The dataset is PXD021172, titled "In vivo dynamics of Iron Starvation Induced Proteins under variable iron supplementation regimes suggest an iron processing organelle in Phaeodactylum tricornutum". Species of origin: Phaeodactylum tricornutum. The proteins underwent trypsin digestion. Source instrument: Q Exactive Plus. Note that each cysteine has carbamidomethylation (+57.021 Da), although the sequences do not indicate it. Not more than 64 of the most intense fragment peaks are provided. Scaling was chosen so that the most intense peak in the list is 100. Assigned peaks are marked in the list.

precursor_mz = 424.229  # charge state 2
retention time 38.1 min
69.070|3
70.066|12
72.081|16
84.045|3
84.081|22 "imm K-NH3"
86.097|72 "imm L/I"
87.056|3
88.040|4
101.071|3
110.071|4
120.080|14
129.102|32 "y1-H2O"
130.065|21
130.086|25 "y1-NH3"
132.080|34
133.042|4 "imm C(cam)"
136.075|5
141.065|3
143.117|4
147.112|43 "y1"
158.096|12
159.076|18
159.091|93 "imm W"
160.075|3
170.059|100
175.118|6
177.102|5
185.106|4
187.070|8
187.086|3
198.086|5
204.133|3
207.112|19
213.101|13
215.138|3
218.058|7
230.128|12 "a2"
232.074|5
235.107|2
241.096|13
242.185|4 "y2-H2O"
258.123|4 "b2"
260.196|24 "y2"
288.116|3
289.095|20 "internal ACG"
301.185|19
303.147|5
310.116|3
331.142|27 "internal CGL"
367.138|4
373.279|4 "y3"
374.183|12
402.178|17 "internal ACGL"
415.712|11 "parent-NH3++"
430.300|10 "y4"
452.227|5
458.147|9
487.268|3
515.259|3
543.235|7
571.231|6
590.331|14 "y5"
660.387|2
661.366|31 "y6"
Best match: WACGLIK
Probability: 99%
Lower-ranked matches: n/a
Formula: C39H62N10O9S; Intensity explained: 52%; Bond coverage: 6 of 6; From protein: Uncharacterized protein (PTTT1_LOCUS12891, A0A8J9S1Z5); Protein positions: 210-216; Species: Phaeodactylum tricornutum; Observed mass: 846.443 Da; Residues the ladder does not order: none